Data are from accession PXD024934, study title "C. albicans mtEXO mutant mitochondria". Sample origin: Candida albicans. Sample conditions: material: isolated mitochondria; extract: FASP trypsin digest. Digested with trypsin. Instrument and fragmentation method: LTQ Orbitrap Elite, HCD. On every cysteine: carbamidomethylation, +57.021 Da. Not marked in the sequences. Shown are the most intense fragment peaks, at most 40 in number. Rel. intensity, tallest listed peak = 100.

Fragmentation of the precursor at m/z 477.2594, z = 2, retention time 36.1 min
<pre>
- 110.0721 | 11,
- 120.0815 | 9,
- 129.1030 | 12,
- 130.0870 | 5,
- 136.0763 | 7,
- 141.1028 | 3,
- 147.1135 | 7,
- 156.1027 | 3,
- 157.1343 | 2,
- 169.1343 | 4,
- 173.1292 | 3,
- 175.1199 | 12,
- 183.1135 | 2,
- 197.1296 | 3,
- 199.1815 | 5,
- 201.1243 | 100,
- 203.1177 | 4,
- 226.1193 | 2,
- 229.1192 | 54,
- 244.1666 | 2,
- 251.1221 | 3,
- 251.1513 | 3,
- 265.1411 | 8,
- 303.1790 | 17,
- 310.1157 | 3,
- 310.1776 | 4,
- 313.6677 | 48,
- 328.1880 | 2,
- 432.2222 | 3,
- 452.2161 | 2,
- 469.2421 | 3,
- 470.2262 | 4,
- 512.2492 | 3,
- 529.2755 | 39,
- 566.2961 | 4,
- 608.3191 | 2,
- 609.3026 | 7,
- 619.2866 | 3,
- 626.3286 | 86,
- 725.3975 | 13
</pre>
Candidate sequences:
1. DIVPPEQR	very high
Mods: none
Formula: C41H68N12O14
Precursor error: +6.8 ppm
Cleavages seen: 6 of 7
Protein's organism: Candida albicans
Fragment assignments: [(169.13, "int(VP-CO)"), (175.12, "y1"), (197.13, "int(VP)"), (201.12, "a2"), (229.12, "b2"), (265.14, "y4++"), (303.18, "y2"), (310.18, "b3-H2O"), (313.67, "y5++"), (328.19, "b3"), (432.22, "y3"), (452.22, "int(PPEQ)"), (512.25, "y4-NH3"), (529.28, "y4"), (608.32, "y5-H2O"), (609.30, "y5-NH3"), (626.33, "y5"), (725.40, "y6")]